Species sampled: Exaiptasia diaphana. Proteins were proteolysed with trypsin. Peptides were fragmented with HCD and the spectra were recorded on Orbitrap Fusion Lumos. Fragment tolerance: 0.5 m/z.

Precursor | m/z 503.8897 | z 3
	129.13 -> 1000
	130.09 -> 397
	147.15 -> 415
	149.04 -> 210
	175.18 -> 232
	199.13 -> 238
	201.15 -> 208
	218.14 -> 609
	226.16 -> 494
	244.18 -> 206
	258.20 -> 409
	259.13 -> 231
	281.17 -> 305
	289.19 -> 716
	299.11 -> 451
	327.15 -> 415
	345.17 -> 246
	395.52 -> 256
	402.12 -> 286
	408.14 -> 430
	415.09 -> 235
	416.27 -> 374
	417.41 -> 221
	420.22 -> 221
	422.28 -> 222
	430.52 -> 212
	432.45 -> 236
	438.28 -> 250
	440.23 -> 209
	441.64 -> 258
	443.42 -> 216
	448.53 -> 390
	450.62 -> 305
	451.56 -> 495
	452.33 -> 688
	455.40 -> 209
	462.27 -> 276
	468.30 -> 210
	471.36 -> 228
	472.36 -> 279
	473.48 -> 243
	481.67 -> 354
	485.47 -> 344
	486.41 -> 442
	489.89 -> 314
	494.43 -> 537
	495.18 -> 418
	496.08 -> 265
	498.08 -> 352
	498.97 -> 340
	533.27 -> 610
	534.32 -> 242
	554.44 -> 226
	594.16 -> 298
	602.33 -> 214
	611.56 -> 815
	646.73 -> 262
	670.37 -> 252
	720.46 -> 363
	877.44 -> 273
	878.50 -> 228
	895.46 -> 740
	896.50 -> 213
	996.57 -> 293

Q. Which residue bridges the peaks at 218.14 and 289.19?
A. A difference of 71.05 is observed; it matches alanine (A), residue mass 71.04.

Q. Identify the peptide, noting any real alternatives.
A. C[Carbamidomethyl]GAPQTPQHPC[Carbamidomethyl]EK (confidence 99%)

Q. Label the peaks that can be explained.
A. y1-H2O+ at 129.13 | y1+ at 147.15 | b2+ at 218.14 | b3+ at 289.19 | y10+++ at 408.14 | y7++ at 448.53 | y12+++ at 450.62 | prec-H2O+++ at 498.08 | y4+ at 533.27 | y4+ isotope at 534.32 | y10-H2O++ at 602.33 | y10++ at 611.56 | y11++ at 646.73 | y5+ at 670.37 | y7-H2O+ at 877.44 | y7+ at 895.46 | y7+ isotope at 896.50 | y8+ at 996.57

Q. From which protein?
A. VWFD domain-containing protein (A0A913YHY7), residues 195 to 207.